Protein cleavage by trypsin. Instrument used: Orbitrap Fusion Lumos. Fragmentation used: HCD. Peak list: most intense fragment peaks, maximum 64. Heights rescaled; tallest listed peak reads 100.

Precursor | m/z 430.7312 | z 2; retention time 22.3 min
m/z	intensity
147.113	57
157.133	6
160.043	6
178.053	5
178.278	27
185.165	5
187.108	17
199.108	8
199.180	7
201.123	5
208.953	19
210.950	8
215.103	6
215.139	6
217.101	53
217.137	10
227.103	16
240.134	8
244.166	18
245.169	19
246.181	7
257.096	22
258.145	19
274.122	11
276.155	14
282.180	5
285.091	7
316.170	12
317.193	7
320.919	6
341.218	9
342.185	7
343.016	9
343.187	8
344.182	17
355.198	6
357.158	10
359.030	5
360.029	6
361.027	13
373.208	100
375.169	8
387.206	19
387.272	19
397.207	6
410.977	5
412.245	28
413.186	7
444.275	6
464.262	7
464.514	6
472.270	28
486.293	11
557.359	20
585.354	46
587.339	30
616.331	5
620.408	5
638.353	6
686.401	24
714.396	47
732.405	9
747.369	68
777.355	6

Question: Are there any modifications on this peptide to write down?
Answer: Yes, it bears carbamidomethylation on C2.

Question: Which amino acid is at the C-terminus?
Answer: K (lysine).

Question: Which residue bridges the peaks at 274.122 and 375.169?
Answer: The gap is 101.047, which matches threonine (T), residue mass 101.048.

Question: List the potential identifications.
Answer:
#1 IC(cam)TLPEK, 99%

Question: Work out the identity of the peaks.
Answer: 147.113 -> y1, 258.145 -> y2-H2O, 274.122 -> b2, 276.155 -> y2, 355.198 -> y3-H2O, 357.158 -> b3-H2O, 373.208 -> y3, 375.169 -> b3, 486.293 -> y4, 587.339 -> y5, 747.369 -> y6

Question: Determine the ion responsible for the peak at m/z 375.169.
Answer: Peak at m/z 375.169, assigned b3: the first 3 residues (ICT), charge 1+.

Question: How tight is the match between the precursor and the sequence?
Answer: The computed m/z is 430.7309; the error is therefore +0.6 ppm.

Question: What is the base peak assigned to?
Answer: The ion at m/z 373.208 is y3, corresponding to the last 3 residues (PEK), charge 1+.

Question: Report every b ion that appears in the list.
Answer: b2 and b3.